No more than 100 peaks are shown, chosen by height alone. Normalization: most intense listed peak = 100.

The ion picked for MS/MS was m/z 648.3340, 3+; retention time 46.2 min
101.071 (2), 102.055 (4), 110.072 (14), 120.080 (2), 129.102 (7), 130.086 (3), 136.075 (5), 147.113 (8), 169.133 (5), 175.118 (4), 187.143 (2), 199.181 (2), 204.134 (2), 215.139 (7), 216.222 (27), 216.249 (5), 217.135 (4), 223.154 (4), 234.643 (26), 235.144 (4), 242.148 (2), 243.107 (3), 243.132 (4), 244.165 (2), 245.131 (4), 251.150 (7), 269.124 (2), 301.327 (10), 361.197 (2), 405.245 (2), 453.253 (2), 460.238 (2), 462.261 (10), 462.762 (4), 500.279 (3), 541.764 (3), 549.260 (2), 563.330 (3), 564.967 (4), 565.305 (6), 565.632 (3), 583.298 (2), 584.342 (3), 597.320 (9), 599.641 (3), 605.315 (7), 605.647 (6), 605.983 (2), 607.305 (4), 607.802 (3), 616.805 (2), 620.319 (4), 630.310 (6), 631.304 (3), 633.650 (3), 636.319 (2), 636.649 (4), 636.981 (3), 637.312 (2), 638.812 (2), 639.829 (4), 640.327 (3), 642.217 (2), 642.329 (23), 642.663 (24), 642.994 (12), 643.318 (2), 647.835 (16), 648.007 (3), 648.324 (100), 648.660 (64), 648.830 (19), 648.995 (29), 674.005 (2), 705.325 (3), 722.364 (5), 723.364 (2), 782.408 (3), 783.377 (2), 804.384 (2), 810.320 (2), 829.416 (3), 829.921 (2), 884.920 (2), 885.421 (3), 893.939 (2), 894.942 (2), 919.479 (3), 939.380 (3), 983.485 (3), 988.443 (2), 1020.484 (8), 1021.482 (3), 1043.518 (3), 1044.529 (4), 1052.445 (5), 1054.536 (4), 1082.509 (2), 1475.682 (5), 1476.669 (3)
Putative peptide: ERGFNTVTDAIGVDHRR
P(correct): 99%
Other possibilities: none in contention
Mods: none; Monoisotopic mass: 1941.9769 Da; Precursor mass error: +1.7 ppm; Backbone bonds with an ion: 9 of 16; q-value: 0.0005; Protein match: Dihydroorotate dehydrogenase (quinone), mitochondrial (Dhodh, O35435); Protein positions: 379-395; Stretches of unproven order: G3-T6, T8-D9, A10-G12, H15-R16
Fragment matches: 648.324 = precursor^3+, 648.660 = precursor^3+ M+1, 648.995 = precursor^3+ M+2, 234.643 = y3^2+, 642.663 = precursor-18^3+ M+1, 642.329 = precursor-18^3+, 110.072 = immonium H, 642.994 = precursor-18^3+ M+2, 462.261 = y8^2+, 1020.484 = b9, 605.315 = y16^3+, 565.305 = y4-18, 605.647 = y16^3+ M+1, 1475.682 = b14, 722.364 = y6-17, 175.118 = y1, 102.055 = a1, 462.762 = y8^2+ M+1, 235.144 = y3^2+ M+1, 829.416 = y15^2+, 885.421 = b16^2+ M+1, 1021.482 = b9 M+1, 631.304 = b12^2+, 705.325 = b6, 120.080 = immonium F, 884.920 = b16^2+, 361.197 = y6-18^2+, 583.298 = y4, 804.384 = b7, 605.983 = y16^3+ M+2, 829.921 = y15^2+ M+1, 269.124 = b2-17, 242.148 = int(AIG), 453.253 = y8-18^2+, 723.364 = y6-17 M+1

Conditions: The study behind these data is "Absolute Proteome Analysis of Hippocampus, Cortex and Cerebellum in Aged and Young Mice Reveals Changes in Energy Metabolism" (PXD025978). The material is from Mus musculus. Recorded for this sample: strain: C57BL/10J; extract: SDS lysate, MED FASP LysC and trypsin digest. Digestion protease: trypsin. MS/MS on Q Exactive HF, fragmentation by HCD.